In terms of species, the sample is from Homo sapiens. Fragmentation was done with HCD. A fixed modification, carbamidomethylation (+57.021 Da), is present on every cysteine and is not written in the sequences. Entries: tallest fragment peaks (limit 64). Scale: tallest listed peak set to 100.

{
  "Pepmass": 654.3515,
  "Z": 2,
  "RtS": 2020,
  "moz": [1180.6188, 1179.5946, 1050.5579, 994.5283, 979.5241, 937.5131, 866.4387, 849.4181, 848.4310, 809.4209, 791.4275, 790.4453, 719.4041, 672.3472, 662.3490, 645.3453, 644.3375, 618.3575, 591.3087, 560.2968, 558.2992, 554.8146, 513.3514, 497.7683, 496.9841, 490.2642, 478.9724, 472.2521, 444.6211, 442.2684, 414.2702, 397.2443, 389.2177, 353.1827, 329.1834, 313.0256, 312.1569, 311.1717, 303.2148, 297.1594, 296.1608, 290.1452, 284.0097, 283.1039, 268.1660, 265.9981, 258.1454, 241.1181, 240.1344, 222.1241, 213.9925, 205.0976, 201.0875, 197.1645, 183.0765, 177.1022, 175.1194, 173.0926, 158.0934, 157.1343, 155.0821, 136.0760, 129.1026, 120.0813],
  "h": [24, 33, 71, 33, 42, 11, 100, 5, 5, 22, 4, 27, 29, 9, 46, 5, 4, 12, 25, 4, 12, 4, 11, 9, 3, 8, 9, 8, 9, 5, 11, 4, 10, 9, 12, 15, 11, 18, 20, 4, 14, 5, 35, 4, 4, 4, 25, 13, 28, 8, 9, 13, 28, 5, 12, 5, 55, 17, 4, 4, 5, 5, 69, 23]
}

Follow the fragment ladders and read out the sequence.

Taking the precursor at m/z 654.3515 with its charge of 2+, we get a neutral mass of 1306.688 Da.

y series | from C-terminus | start H2O + H+ (19.018):
y1 175.1194: +156.1016 = R
y2 290.1452: +115.0258 = D
y3 389.2177: +99.0725 = V
y4 490.2642: +101.0465 = T
y5 591.3087: +101.0445 = T
y6 662.3490: +71.0403 = A
y7 809.4209: +147.0719 = F
y8 866.4387: +57.0178 = G
y9 979.5241: +113.0854 = L/I
y10 1050.5579: +71.0338 = A
y11 1179.5946: +129.0367 = E
From the end of the y ladder to the whole peptide (MH+): 128.10 = K

In the b series, reading runs from the N-terminus and begins at a proton (1.007):
b2 258.1454: +257.1381 = a gap (could be E + K, or R + T, in either order)
b3 329.1834: +71.0380 = A
b4 442.2684: +113.0850 = L/I

Matched to KEAIGFATTVDR, 1306.688 Da calc. Caveat: nothing in these steps tells L from I.

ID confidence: confident, 99%
Fragment annotation:
120.0813	imm(F)
155.0821	internal AT-H2O
158.0934	y1-NH3
173.0926	internal AT
175.1194	y1
177.1022	internal GF-CO
183.0765	internal EA-H2O
201.0875	internal EA
205.0976	internal GF
240.1344	b2-H2O
241.1181	b2-NH3
258.1454	b2
290.1452	y2
311.1717	b3-H2O
312.1569	b3-NH3
329.1834	b3
389.2177	y3
414.2702	a4
442.2684	b4
472.2521	y4-H2O
490.2642	y4
558.2992	b11-H2O^2
591.3087	y5
644.3375	y6-H2O
645.3453	prec-H2O^2
662.3490	y6
809.4209	y7
848.4310	y8-H2O
849.4181	y8-NH3
866.4387	y8
979.5241	y9
1050.5579	y10
1179.5946	y11